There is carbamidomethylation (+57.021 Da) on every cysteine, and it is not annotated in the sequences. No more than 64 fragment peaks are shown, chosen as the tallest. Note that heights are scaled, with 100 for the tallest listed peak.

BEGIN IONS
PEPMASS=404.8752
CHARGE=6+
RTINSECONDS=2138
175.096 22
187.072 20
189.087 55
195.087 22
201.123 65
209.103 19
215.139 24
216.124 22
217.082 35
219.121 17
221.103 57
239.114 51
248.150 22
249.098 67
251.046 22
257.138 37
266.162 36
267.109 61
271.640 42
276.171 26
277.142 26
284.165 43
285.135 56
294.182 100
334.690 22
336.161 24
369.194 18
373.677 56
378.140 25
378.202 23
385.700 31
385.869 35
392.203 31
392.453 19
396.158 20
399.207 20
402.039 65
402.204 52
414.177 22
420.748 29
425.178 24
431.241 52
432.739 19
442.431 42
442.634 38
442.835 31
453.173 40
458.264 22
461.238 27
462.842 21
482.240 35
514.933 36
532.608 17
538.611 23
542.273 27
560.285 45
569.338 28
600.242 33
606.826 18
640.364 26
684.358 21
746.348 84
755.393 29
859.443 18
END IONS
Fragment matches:
189.087: a2
216.124: y3 2+
217.082: b2
271.640: y4-H2O 2+
276.171: y2-H2O
285.135: b5 2+
294.182: y2
336.161: y5-H2O 2+
373.677: y6 2+
385.700: y19 6+
385.869: y19 6+ isotope
402.039: p-NH3 6+
402.204: p-NH3 6+ isotope
414.177: internal EHF
431.241: y3
453.173: internal GEEH
458.264: internal KSEI
482.240: b4
514.933: y12 3+
538.611: y13 3+
542.273: y4-H2O
560.285: y4
746.348: y6
859.443: y7
Match: DTHKSEIAHRFKDLGEEHFK (confidence 99%)
Mods: none
Elemental formula: C107H162N32O33
Monoisotopic mass: 2423.1982 Da
Mass error: +3.8 ppm
Matched intensity: 46%
Backbone bonds with an ion: 11 of 19
Taxon: Bos taurus
Neutral mass: 2423.208 Da
Order not shown by the fragments: H3-K4, E6-I7, H9-D13, G15-E16, F19-K20

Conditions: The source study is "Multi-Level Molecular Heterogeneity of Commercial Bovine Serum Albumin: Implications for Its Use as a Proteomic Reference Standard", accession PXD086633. Material from Bos taurus was analysed. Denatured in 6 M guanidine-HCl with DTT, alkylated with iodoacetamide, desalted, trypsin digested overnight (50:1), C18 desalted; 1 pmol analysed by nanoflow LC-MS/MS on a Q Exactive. Cleavage enzyme: trypsin. How were the spectra acquired? On Q Exactive, using HCD.